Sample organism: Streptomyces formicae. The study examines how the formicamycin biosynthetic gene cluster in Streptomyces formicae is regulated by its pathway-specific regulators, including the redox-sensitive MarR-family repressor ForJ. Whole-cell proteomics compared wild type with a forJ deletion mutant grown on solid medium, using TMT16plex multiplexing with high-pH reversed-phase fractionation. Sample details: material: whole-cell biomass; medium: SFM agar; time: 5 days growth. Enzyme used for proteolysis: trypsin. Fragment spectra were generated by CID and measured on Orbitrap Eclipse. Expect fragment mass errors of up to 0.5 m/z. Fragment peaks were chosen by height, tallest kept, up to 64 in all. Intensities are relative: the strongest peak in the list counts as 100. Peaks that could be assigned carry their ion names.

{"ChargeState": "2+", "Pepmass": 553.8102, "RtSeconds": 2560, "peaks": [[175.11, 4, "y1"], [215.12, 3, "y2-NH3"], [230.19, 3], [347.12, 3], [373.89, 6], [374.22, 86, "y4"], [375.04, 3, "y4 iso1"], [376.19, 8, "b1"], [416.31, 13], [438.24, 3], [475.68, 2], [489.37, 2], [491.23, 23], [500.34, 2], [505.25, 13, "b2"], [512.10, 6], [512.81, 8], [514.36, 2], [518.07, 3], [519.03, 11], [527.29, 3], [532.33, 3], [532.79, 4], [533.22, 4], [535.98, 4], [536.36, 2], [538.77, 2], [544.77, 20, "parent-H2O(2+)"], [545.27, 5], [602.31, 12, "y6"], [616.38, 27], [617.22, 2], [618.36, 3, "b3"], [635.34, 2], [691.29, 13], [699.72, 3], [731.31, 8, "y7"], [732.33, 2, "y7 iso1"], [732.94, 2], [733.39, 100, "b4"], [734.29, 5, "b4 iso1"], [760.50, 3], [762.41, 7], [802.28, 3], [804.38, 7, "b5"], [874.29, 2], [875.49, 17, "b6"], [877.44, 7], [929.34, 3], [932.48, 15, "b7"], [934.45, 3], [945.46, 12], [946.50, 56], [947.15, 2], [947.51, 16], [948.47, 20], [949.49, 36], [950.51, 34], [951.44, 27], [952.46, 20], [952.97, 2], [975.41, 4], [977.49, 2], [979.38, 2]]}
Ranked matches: {"[TMTpro]-AELDAAGR": "firm"}
Share of listed intensity explained: 42%; Backbone bonds with an ion: 7 of 7; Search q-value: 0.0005; From protein: Uncharacterized protein (KY5_0425, A0A291Q1P0); Protein's organism: Streptomyces formicae; Precursor neutral mass: 1105.606 Da